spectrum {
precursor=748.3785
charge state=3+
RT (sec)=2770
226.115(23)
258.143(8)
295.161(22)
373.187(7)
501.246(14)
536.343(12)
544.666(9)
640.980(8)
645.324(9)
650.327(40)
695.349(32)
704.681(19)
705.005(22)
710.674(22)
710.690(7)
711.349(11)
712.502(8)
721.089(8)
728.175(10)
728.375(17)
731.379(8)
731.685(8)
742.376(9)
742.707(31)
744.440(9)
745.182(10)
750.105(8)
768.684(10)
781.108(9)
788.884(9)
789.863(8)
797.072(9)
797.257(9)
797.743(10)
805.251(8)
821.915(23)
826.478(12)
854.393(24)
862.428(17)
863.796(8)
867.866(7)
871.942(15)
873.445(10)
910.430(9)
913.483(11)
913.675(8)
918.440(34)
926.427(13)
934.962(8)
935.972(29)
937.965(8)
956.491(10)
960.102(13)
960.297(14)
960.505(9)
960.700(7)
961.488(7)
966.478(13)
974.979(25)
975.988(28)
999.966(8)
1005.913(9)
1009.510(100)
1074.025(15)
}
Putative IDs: {"PQFQTWEEFSRAAEKLYL": "90%"}
Formula: C105H151N25O30 | Precursor mass error: +3.5 ppm | Share of listed intensity explained: 40% | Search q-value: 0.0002 | From protein: Signal recognition particle 9 kDa protein (Srp9, P49962) | Residues: 2-19 | Protein's organism: Mus musculus | Neutral mass: 2242.114 Da
Fragment matches: 295.161 = y2, 536.343 = y4, 728.375 = y12++, 871.942 = y14++, 935.972 = y15++, 1009.510 = y16++, 226.115 = b2, 373.187 = b3, 501.246 = b4, 789.863 = b13++, 854.393 = b14++, 918.440 = b15++, 974.979 = b16++, 966.478 = b16-NH3++, 742.376 = precursor-H2O+++, 742.707 = precursor-NH3+++

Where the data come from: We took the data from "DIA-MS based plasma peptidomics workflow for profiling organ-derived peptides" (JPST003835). Origin (species): Mus musculus. Sample conditions: material: pancreas; extract: endogenous peptide extract. The peptides were analyzed without enzymatic digestion. Recorded on timsTOF HT.